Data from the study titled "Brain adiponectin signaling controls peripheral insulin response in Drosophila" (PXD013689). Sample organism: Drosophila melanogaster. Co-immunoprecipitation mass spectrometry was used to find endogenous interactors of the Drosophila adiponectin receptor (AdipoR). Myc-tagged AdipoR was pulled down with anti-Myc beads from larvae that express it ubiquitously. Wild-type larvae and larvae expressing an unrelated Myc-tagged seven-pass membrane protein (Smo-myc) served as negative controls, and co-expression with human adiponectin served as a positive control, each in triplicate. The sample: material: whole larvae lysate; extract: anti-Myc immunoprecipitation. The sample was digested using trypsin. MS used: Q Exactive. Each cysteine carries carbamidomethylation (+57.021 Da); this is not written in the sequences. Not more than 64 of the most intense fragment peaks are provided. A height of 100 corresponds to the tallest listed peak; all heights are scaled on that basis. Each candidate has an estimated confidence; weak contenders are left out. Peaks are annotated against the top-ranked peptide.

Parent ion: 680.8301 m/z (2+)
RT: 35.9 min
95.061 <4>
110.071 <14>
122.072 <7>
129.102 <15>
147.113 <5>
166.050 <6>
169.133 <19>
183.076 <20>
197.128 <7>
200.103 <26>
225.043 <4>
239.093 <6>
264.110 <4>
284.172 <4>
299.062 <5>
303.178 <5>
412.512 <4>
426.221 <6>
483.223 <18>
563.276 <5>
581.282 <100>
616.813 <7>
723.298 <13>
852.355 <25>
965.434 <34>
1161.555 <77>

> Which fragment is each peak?
426.221,y4
563.276,y5
723.298,y6
852.355,y7
965.434,y8
483.223,y8²⁺
1161.555,y10
581.282,y10²⁺
200.103,b2
183.076,b2-NH3
169.133,int(PV-CO)
197.128,int(PV)
110.071,imm(H)

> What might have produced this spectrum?
AQPVIECHGHGR
P(correct): 99%

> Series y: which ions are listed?
y4, y5, y6, y7, y8 and y10.

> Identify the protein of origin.
Viking, isoform A (vkg, Q9VMV5), residues 1680 to 1691.

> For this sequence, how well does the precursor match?
From the calculated m/z, 680.8306, an error of -0.7 ppm follows.